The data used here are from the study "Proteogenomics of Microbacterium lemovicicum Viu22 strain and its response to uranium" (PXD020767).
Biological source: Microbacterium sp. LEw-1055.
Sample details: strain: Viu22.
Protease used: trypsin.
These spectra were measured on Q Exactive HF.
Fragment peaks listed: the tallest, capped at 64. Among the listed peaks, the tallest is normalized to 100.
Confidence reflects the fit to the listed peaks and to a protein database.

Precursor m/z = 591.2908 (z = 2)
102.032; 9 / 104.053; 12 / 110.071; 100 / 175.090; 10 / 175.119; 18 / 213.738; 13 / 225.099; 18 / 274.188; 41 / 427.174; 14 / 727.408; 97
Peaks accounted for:
y1 +R	175.119
y2 +V	274.188
y6	727.408
a2	175.090
immonium M	104.053
immonium H	110.071
Best match: MADHPNIEVR
Reliability: highly likely, 90%
Modified residues: none | Molecular formula: C49H80N16O16S | Mass error: +1.0 ppm | Intensity explained: 84% | Bond coverage: 3 of 9 | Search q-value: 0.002 | Stretches of unproven order: M1-H4, P5-E8